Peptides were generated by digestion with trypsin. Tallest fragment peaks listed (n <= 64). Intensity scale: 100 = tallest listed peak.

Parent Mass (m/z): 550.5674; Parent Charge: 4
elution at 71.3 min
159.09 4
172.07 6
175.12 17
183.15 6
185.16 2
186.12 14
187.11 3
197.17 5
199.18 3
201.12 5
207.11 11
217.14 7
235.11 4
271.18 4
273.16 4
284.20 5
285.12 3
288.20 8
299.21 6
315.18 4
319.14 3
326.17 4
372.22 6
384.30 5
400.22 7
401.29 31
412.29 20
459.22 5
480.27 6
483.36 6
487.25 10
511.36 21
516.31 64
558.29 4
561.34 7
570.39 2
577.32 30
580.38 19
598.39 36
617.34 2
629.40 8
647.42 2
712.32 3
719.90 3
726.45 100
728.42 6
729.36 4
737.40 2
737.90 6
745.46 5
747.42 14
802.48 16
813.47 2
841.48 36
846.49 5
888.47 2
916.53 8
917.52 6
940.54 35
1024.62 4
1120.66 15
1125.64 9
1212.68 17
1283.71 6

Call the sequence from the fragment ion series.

The precursor is at m/z 550.5674, its charge is 4+, and its neutral mass is 2198.240 Da.

y ions: C-terminus first, starting mass water plus a proton (19.018):
y1 175.12: +156.10 = R
y2 288.20: +113.08 = L/I
y3 401.29: +113.09 = L/I
y4 516.31: +115.02 = D
y5 629.40: +113.09 = L/I
y6 726.45: +97.05 = P
y7 841.48: +115.03 = D
y8 940.54: +99.06 = V
y10 1125.64: +185.10 = a gap that fits A + N, or G + K, or G + Q (order open)
y11 1212.68: +87.04 = S
y12 1283.71: +71.03 = A
Remainder from the last y ion to MH+: 915.54 = an unresolved gap

We read the b series from the N-terminus, starting from a proton (1.007):
b2 186.12: +185.11 = a gap that fits G + K (order open)
b3 299.21: +113.09 = L/I
b4 412.29: +113.08 = L/I
b5 511.36: +99.07 = V
b6 598.39: +87.03 = S
b7 745.46: +147.07 = F
b8 802.48: +57.02 = G
b9 916.53: +114.05 = N

Putting the steps together: <gap 185.11>LLVSFGNAS<gap 185.10>VDPLDLLR. This is not a full sequence. L stands for leucine or isoleucine, which have the same mass.

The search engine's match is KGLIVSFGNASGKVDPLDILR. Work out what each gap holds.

185.11 Da is KG, whose residues add up to 185.116.
185.10 Da is GK, whose residues add up to 185.116.
The whole peptide comes to 2198.242 Da, against 2198.240 measured.

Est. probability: 99%
Peaks accounted for:
726.45	y6
516.31	y4
598.39	b6
841.48	y7
940.54	y8
401.29	y3
511.36	b5
412.29	b4
580.38	b6-H2O
1212.68	y11
175.12	y1
802.48	b8
186.12	b2
207.11	int. SF-CO
1125.64	y10
629.40	y5
916.53	b9
288.20	y2
400.22	int. GKVD
728.42	b7-NH3
299.21	b3
372.22	int. SGKV
483.36	a5
172.07	int. GN
1283.71	y12
745.46	b7
384.30	a4
284.20	int. GLI
326.17	int. DPL
235.11	int. SF
273.16	int. SGK
271.18	y2-NH3
319.14	int. FGN
187.11	int. VS
737.40	b15++